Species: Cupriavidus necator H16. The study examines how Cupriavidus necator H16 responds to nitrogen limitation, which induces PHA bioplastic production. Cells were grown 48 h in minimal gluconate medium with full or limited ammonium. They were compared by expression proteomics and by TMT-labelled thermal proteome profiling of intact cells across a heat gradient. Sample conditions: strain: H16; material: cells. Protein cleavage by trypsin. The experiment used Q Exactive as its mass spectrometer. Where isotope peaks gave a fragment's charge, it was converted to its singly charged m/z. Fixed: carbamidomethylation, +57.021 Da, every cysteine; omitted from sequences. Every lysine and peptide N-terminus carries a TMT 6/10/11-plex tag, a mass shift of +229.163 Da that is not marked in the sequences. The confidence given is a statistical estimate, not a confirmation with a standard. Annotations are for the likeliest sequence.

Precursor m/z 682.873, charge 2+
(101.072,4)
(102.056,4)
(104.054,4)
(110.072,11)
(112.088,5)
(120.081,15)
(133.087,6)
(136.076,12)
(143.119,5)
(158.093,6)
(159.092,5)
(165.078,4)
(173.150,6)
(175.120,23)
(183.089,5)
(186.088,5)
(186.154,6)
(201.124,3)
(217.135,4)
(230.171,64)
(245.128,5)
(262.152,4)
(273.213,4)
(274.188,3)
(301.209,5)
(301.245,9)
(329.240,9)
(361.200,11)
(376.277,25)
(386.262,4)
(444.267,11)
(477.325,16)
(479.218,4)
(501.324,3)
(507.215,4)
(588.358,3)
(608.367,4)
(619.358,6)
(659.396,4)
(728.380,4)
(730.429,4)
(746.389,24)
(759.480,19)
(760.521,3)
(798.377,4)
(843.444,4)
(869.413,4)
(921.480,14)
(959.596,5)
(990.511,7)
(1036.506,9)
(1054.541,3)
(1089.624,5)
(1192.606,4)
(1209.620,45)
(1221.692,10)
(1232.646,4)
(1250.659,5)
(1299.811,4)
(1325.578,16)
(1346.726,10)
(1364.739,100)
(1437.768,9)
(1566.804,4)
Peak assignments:
1364.739: precursor
230.171: cleaved tag
746.389: b_5
175.120: y_1
120.081: Imm-F
921.480: y_8
444.267: b_2
1036.506: y_9
329.240: b_1
301.245: a_1
990.511: b_7
619.358: y_5
158.093: y_1-NH3
112.088: Imm-R-NH3
245.128: y_2-NH3
262.152: y_2
843.444: b_6
728.380: b_5-H2O
Best candidate: VDTSNPFISR 99%
PTMs: only the fixed ones; Bonds covered: 7 of 9; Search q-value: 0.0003; Source protein: Phosphoribulokinase, plasmid (cfxP, P19924); Position in protein: 212-221; Species: Cupriavidus necator; Observed mass: 1363.731 Da; Cleavage: one end was not made by the enzyme